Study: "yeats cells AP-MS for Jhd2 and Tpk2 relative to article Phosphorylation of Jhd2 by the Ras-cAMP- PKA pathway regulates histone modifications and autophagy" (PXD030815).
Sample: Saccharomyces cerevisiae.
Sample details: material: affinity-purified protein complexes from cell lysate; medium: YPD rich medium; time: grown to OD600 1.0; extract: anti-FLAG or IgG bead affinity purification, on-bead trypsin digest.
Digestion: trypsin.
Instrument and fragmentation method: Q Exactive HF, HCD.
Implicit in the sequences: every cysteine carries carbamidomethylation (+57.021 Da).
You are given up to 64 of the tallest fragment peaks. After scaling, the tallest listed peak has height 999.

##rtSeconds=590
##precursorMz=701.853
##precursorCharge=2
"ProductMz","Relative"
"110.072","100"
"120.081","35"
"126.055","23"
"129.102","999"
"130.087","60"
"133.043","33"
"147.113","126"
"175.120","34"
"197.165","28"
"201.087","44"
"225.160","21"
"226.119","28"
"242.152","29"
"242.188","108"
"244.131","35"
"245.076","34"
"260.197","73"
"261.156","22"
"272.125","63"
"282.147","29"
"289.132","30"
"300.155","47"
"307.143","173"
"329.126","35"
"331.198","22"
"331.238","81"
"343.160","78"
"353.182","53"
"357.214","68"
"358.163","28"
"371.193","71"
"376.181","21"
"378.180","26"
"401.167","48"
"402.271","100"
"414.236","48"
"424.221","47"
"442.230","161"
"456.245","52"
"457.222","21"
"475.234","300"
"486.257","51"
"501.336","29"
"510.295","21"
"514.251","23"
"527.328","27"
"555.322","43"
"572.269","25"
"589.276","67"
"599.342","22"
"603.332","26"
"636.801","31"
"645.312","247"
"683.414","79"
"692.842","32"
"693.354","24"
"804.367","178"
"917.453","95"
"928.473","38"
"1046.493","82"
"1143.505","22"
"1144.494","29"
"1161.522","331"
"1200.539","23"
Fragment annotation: 129.102 y1-H2O+, 1161.522 y10+, 475.234 y4+, 645.312 y11++, 804.367 y7+, 307.143 y2+, 147.113 y1+, 242.188 b2+, 917.453 y8+, 1046.493 y9+, 357.214 b3+, 589.276 y5+, 130.087 y1-NH3+, 486.257 b4+, 928.473 b8+, 329.126 int. PAC, 244.131 int. KD, 245.076 int. DE, 133.043 imm. C(cam), 636.801 y11-NH3++, 289.132 y2-H2O+, 1144.494 y10-NH3+, 358.163 int. DEL, 378.180 y3+, 1143.505 y10-H2O+, 599.342 b5+, 225.160 b2-NH3+, 457.222 y4-H2O+
Top hit: IKDELTNNPACK - 99%
Mods: only the fixed ones
Chemical formula: C58H99N17O21S
Calculated mass: 1401.6922 Da
Cleavages seen: 10 of 11
From protein: Adenylate kinase (ADK1, P07170)
Protein positions: 74-85
Cleavage: one end was not made by the enzyme
Residues the ladder does not order: T6-N7